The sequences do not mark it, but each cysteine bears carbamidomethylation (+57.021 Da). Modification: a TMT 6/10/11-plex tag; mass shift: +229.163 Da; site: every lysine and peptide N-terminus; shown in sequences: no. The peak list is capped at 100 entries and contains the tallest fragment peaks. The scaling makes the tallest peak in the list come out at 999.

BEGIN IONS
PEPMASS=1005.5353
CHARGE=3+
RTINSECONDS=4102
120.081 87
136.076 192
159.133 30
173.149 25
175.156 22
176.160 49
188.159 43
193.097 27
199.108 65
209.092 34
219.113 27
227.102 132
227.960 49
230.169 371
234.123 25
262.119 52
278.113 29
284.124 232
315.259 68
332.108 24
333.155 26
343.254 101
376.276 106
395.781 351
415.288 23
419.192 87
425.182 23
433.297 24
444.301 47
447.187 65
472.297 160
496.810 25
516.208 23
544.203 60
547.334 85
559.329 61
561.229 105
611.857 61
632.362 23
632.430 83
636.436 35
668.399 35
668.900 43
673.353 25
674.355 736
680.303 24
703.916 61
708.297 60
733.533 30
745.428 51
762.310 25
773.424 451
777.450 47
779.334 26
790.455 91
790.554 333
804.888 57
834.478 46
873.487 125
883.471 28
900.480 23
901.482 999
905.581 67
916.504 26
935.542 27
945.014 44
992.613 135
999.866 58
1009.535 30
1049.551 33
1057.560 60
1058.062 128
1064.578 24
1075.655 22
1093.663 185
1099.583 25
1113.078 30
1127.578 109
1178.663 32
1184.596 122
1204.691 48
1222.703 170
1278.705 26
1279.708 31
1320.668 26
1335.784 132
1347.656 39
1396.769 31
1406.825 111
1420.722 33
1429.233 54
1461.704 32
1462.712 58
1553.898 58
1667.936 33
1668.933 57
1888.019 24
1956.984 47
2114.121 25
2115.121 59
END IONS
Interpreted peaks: immonium F at 120.08, immonium Y at 136.08, internal PE-28 at 199.11, internal PE-18 at 209.09, internal FA at 219.11, internal PE at 227.10, tag ion at 230.17, internal NF-28 at 234.12, internal NF at 262.12, internal YN at 278.11, internal PEG at 284.12, a1 at 315.26, internal ESD at 332.11, internal NFA at 333.16, b1 at 343.25, y1 at 376.28, y3^2 at 395.78, internal GK at 415.29, internal YNF at 425.18, a2 at 444.30, internal PEGY at 447.19, b2 at 472.30, y5^2 at 496.81, y6^2 at 547.33, b3 at 559.33, internal PEGYN at 561.23, y7^2 at 611.86, y8^2 at 668.40, y8^2 isotope at 668.90, b4 at 674.36, y9^2 at 703.92, internal PEGYNF at 708.30, y2 at 733.53, a5 at 745.43, b5 at 773.42, y10^2 at 777.45, y3 at 790.55, y11^2 at 834.48, a6 at 873.49, b6-18 at 883.47, b6 at 901.48, y4 at 905.58, y5 at 992.61, prec-17^3 at 999.87, y15^2 at 1057.56, y15^2 isotope at 1058.06, y6-18 at 1075.66, y6 at 1093.66, a8 at 1099.58, y16-17^2 at 1113.08, b8 at 1127.58, b9 at 1184.60, y7-18 at 1204.69, y7 at 1222.70, y8 at 1335.78, b10 at 1347.66, y9 at 1406.83, b11 at 1461.70, y10 at 1553.90, y11 at 1667.94, y11 isotope at 1668.93, y13 at 1888.02, y15 at 2114.12, y15 isotope at 2115.12
Leading candidate: LESDVQPEGYNFALETSDGKK (99%)
Calculated mass: 3013.5853 Da
Precursor error: -0.4 ppm
Explained intensity: 84%
Bonds covered: 19 of 20
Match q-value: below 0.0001
Source protein: Cuticle protein DCP2 (Lcp65Ac, P92181)
Location: 31-51
Precursor neutral mass: 3013.584 Da
Stretches of unproven order: P7-E8

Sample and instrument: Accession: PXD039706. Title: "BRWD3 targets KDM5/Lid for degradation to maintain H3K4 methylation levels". The biological source of the sample is Drosophila melanogaster. For digestion, trypsin was used. Spectra were acquired by HCD fragmentation; the instrument was Orbitrap Fusion.